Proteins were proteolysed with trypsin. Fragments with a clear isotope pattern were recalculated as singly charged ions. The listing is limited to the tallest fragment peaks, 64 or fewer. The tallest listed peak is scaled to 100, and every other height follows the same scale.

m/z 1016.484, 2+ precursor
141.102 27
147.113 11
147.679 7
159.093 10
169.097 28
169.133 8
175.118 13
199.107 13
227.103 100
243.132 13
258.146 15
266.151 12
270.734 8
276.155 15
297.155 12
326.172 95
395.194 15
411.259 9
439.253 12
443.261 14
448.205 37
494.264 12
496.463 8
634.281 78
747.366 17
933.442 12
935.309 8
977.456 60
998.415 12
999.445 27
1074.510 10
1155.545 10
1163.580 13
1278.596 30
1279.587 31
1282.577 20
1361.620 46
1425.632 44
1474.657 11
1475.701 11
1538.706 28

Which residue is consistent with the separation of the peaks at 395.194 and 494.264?
It works out to 99.070, which fits valine (V) (residue mass 99.068).

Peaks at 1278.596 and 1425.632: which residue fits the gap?
Delta = 147.036; match: methionine (M) with oxidation (residue mass 147.035).

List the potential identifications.
1. PAPEVIM(+15.99)DSVTELWGDEK (0.99)

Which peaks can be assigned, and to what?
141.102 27 a2
147.113 11 y1
147.679 7 n/a
159.093 10 imm. W
169.097 28 b2
169.133 8 n/a
175.118 13 n/a
199.107 13 internal PE-CO
227.103 100 internal PE
243.132 13 internal EL
258.146 15 y2-H2O
266.151 12 b3
270.734 8 n/a
276.155 15 y2
297.155 12 n/a
326.172 95 internal PEV
395.194 15 b4
411.259 9 n/a
439.253 12 internal PEVI
443.261 14 n/a
448.205 37 y4
494.264 12 b5
496.463 8 n/a
634.281 78 y5
747.366 17 y6
933.442 12 n/a
935.309 8 n/a
977.456 60 y8
998.415 12 n/a
999.445 27 n/a
1074.510 10 n/a
1155.545 10 n/a
1163.580 13 y10
1278.596 30 y11
1279.587 31 n/a
1282.577 20 n/a
1361.620 46 y12-CH4SO
1425.632 44 y12
1474.657 11 n/a
1475.701 11 n/a
1538.706 28 y13

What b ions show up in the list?
b2, b3, b4 and b5.

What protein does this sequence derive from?
type I protein arginine methyltransferase (LOC113493160, A0A7E5VEU9, Trichoplusia ni), residues 82 to 99.